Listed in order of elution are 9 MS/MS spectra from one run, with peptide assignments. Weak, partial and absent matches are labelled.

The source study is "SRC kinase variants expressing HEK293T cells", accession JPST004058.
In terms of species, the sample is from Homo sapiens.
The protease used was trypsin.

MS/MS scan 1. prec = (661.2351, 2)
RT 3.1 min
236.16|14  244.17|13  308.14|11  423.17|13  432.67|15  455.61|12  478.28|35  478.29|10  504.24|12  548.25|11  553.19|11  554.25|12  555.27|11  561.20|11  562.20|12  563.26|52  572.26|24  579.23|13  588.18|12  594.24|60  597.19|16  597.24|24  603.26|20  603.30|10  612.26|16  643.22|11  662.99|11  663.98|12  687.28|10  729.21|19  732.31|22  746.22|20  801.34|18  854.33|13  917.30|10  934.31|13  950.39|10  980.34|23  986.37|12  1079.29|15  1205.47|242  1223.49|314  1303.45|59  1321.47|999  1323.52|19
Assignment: [-17.0265]-QSHSS[+79.9663]SS[+79.9663]PHPK
Reliability: 0.35
Could also be: [-17.0265]-QSHS[+79.9663]SSS[+79.9663]PHPK - 0.25; [-17.0265]-QSHSS[+79.9663]S[+79.9663]SPHPK - 0.10; [-17.0265]-QSHS[+79.9663]SS[+79.9663]SPHPK - 0.05
Localization is not certain.
Marked peaks (first sequence):
m/z 244.17: y2
m/z 308.14: a3
m/z 478.28: y4
m/z 553.19: y9-H2O++
m/z 562.20: y9++
m/z 588.18: b10++
m/z 732.31: y6
m/z 746.22: b7-H3PO4
m/z 801.34: y7-H3PO4
m/z 980.34: b9-H3PO4
m/z 1321.47: prec

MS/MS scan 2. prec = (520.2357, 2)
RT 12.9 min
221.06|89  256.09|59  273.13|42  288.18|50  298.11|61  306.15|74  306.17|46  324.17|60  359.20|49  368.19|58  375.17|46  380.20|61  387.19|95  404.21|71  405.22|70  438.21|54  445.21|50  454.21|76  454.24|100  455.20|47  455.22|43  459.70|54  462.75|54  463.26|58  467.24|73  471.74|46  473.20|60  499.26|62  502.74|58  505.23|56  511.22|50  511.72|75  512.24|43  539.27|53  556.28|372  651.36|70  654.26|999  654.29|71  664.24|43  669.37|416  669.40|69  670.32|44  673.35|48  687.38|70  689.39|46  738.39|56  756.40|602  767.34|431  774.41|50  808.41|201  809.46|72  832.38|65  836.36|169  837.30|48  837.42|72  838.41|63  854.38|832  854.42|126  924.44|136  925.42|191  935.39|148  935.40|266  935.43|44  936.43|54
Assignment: NASLSQS[+79.9663]PR
Reliability: 0.80
Could also be: NASLS[+79.9663]QSPR - 0.20
Localization is not certain.
Protein: WD repeat-containing protein 91 (WDR91, A4D1P6); Taxon: Homo sapiens
Marked peaks (first sequence):
m/z 256.09: b3-NH3
m/z 368.19: b4-H2O
m/z 375.17: y6-H2O++
m/z 454.21: y8-H2O++
m/z 455.22: b5-H2O
m/z 511.22: prec-H2O++
m/z 511.72: prec-NH3++
m/z 556.28: y5-H3PO4
m/z 654.26: y5
m/z 669.37: y6-H3PO4
m/z 670.32: b7-H3PO4
m/z 756.40: y7-H3PO4
m/z 767.34: y6
m/z 836.36: y7-H2O
m/z 854.38: y7
m/z 925.42: y8

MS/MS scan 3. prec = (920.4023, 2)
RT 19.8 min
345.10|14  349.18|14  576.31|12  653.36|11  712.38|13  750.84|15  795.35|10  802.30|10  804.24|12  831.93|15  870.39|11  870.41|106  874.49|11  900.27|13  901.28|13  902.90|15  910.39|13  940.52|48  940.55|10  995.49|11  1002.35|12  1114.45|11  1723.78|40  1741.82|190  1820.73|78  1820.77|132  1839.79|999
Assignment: NHSGS[+79.9663]RT[+79.9663]PPVALNSSR
Reliability: 0.25
Could also be: NHS[+79.9663]GSRT[+79.9663]PPVALNSSR - 0.25; NHS[+79.9663]GS[+79.9663]RTPPVALNSSR - 0.10
Localization is not certain.
Marked peaks (first sequence):
m/z 349.18: y3
m/z 576.31: y5
m/z 802.30: b7-H3PO4
m/z 900.27: b7
m/z 901.28: b7 13C
m/z 940.52: y9
m/z 1839.79: prec

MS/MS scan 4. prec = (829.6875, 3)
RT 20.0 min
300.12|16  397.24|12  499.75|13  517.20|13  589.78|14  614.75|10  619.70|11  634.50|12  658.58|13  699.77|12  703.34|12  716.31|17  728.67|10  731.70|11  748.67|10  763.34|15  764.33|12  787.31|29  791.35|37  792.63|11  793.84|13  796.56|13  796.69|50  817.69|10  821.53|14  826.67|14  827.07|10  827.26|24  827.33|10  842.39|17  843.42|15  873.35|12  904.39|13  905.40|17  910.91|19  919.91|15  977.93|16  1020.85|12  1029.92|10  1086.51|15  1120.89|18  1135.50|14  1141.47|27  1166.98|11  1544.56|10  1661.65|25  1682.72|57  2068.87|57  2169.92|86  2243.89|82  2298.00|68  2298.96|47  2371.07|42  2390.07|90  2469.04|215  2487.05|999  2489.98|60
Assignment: TSETDDGVVGKSS[+79.9663]DGEDEQQVPK
Reliability: 0.55
Could also be: TSETDDGVVGKS[+79.9663]SDGEDEQQVPK - 0.35
Localization is not certain.
Protein: Nuclear factor interleukin-3-regulated protein (NFIL3, Q16649); Taxon: Homo sapiens
Marked peaks (first sequence):
m/z 300.12: b3-H2O
m/z 699.77: y12++
m/z 787.31: b8-H2O
m/z 843.42: y7
m/z 904.39: b9
m/z 910.91: y17-H2O++
m/z 919.91: y17++
m/z 1141.47: y21-NH3++
m/z 1682.72: y15
m/z 2068.87: y19
m/z 2169.92: y20
m/z 2243.89: b21
m/z 2298.96: y21
m/z 2487.05: prec

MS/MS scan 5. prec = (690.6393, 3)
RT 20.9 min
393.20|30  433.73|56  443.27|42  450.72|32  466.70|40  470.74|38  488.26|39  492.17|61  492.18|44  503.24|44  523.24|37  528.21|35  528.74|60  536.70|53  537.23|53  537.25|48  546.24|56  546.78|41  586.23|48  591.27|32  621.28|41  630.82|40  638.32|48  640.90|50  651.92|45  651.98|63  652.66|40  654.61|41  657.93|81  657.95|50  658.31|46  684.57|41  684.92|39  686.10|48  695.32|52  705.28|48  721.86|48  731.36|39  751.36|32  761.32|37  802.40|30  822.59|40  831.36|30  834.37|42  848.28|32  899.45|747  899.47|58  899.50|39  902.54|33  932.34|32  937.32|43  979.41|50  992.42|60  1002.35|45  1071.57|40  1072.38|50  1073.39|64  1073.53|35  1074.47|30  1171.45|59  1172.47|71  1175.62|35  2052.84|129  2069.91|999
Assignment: RSS[+79.9663]QPS[+79.9663]PTAVPASDSPPTK
Reliability: 0.45
Could also be: RS[+79.9663]SQPS[+79.9663]PTAVPASDSPPTK - 0.25; RSSQPS[+79.9663]PT[+79.9663]AVPASDSPPTK - 0.10
Localization is not certain.
Marked peaks (first sequence):
m/z 492.17: b8-H2O++
m/z 536.70: b9++
m/z 537.25: b10-H3PO4++
m/z 586.23: b10++
m/z 621.28: b12-H3PO4++
m/z 705.28: b6-H3PO4
m/z 731.36: y7
m/z 802.40: y8
m/z 899.45: y9
m/z 1072.38: b9
m/z 1073.39: b9 13C
m/z 1171.45: b10

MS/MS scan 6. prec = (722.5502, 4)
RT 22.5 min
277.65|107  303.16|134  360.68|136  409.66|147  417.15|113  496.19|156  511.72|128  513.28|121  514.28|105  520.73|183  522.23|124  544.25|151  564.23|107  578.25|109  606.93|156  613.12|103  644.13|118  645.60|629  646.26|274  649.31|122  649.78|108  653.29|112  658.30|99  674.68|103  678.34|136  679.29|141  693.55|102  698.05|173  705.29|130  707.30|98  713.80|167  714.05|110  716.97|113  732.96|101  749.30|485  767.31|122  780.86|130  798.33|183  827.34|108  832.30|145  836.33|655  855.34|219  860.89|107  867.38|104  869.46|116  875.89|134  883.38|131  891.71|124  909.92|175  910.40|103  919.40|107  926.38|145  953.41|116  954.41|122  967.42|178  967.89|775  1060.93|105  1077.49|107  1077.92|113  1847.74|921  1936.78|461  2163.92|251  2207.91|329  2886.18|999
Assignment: RATS[+79.9663]PSSSVSGDFDDGHHSVST[+79.9663]PGPSR
Reliability: 0.40
Could also be: RATS[+79.9663]PSSSVSGDFDDGHHSVS[+79.9663]TPGPSR - 0.25; RATS[+79.9663]PSSSVSGDFDDGHHS[+79.9663]VSTPGPSR - 0.10; RAT[+79.9663]SPSSSVSGDFDDGHHSVST[+79.9663]PGPSR - 0.05
Localization is not certain.
Protein: Protein polybromo-1 (PBRM1, Q86U86); Taxon: Homo sapiens
Marked peaks (first sequence):
m/z 496.19: b4
m/z 511.72: b10-H2O++
m/z 513.28: y5
m/z 520.73: b10++
m/z 645.60: y18+++
m/z 649.78: y12++
m/z 658.30: y13-H3PO4++
m/z 698.05: prec-H3PO4++++
m/z 707.30: y13++
m/z 749.30: b7-H2O
m/z 767.31: b7
m/z 836.33: b8-H2O
m/z 869.46: y9-H3PO4
m/z 953.41: b9
m/z 954.41: b9 13C
m/z 967.42: y9
m/z 967.89: y18++
m/z 1060.93: y20++
m/z 1847.74: y17
m/z 2207.91: y21

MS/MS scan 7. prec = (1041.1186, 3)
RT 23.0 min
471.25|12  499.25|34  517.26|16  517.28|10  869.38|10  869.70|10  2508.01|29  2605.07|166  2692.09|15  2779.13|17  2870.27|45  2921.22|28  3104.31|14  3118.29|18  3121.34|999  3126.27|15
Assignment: SLAASSPPPC[+57.0215]SQPSQC[+57.0215]PEEKPQESS[+79.9663]PMK
Reliability: 0.40
Could also be: SLAASSPPPC[+57.0215]SQPSQC[+57.0215]PEEKPQES[+79.9663]SPMK - 0.10
Localization is not certain.
Marked peaks (first sequence):
m/z 499.25: b6-H2O
m/z 517.26: b6
m/z 2508.01: y21
m/z 2605.07: y22
m/z 2692.09: y23
m/z 2779.13: y24
m/z 2921.22: y26
m/z 3121.34: prec

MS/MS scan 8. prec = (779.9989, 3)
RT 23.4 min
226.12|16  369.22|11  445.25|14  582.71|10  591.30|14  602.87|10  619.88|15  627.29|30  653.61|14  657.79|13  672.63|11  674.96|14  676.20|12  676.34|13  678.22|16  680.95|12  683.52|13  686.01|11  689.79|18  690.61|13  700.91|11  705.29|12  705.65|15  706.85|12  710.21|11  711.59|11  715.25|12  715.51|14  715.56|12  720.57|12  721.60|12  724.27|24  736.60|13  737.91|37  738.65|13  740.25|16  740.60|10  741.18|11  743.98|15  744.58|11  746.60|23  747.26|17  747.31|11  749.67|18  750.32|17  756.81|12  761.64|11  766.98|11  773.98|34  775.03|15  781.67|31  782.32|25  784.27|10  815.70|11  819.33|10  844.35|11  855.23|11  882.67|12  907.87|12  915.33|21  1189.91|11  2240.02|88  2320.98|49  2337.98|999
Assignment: RSS[+79.9663]LPLDHGS[+79.9663]PAQENPESEK
Reliability: 0.20
Could also be: RS[+79.9663]SLPLDHGS[+79.9663]PAQENPESEK - 0.15; RSSLPLDHGS[+79.9663]PAQENPES[+79.9663]EK - 0.15
Localization is not certain.
Marked peaks (first sequence):
m/z 689.79: b12++
m/z 773.98: prec-H2O+++
m/z 907.87: y16++
m/z 2337.98: prec

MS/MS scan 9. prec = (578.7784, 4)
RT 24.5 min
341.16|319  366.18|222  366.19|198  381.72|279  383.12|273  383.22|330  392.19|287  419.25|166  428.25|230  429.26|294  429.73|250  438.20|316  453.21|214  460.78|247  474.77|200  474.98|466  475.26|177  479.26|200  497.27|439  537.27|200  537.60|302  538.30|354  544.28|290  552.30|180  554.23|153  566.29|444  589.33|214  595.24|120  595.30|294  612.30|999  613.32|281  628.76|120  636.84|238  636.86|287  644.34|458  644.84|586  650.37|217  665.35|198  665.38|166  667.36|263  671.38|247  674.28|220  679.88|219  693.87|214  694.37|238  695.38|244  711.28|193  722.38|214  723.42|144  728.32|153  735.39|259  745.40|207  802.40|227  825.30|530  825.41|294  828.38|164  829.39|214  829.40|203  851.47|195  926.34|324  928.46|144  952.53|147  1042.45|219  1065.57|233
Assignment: SLVHEVGKPPQDVTDDS[+79.9663]PPSK
Reliability: 0.98
Could also be: -
Theoretical neutral mass: 2311.0733 Da; Cleavages seen: 8 of 20; Protein: Msx2-interacting protein (SPEN, Q96T58); Taxon: Homo sapiens
Marked peaks:
m/z 366.18: internal-VHE
m/z 428.25: y4
m/z 438.20: internal-PPQD
m/z 497.27: y5-H3PO4
m/z 538.30: a5
m/z 566.29: b5
m/z 595.24: y5
m/z 612.30: y6-H3PO4
m/z 644.34: b12++
m/z 644.84: b12++ 13C
m/z 665.35: b6
m/z 674.28: y12-H2O++
m/z 693.87: b13++
m/z 694.37: b13++ 13C
m/z 722.38: b7
m/z 735.39: b14-H2O++
m/z 825.30: y7
m/z 926.34: y8
m/z 1042.45: y10-H3PO4